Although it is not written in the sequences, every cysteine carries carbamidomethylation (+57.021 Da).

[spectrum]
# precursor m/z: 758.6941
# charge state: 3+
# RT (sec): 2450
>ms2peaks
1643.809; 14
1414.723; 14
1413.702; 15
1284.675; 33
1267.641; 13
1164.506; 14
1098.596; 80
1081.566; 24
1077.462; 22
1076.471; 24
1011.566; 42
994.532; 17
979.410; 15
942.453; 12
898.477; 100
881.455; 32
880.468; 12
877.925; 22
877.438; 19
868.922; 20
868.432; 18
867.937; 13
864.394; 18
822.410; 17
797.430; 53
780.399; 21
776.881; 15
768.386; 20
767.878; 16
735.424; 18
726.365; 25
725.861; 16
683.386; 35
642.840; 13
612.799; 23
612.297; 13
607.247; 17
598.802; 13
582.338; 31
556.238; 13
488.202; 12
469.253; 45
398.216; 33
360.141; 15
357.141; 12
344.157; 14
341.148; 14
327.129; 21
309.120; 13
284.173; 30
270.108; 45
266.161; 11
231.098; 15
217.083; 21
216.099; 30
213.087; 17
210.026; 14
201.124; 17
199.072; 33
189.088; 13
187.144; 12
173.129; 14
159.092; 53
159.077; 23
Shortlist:
1) ASESQQTEEWSLTNTLANHK: 0.99
PTMs: none; Precursor error: +2.0 ppm; Matched intensity: 70%; Bond coverage: 12 of 19; Stretches of unproven order: A1-S2, E3-Q6, T7-E9, H19-K20
Labelled peaks: 898.477 = y8 | 1098.596 = y10 | 159.092 = imm(W) | 797.430 = y7 | 270.108 = b3-H2O | 469.253 = y4 | 1011.566 = y9 | 683.386 = y6 | 1284.675 = y11 | 199.072 = int(SE-H2O) | 398.216 = y3 | 881.455 = y8-NH3 | 582.338 = y5 | 284.173 = y2 | 216.099 = int(SQ) | 1081.566 = y10-NH3 | 159.077 = b2 | 877.925 = y15-NH3^2+ | 217.083 = int(SE) | 780.399 = y7-NH3 | 877.438 = y15-H2O^2+ | 994.532 = y9-NH3 | 822.410 = y14^2+ | 201.124 = int(SL) | 213.087 = int(TE-H2O) | 231.098 = int(TE) | 360.141 = int(TEE) | 344.157 = int(SQQ) | 1643.809 = y14 | 173.129 = int(SL-CO) | 189.088 = int(SE-CO) | 1267.641 = y11-NH3 | 642.840 = y11^2+ | 357.141 = b4-H2O | 880.468 = y8-H2O | 488.202 = int(QTEE) | 266.161 = y2-H2O

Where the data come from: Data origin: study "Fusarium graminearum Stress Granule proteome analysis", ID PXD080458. Species of origin: Fusarium graminearum. The sample: extract: stress granule-enriched fraction. Cleaved with trypsin. Source instrument: Q Exactive.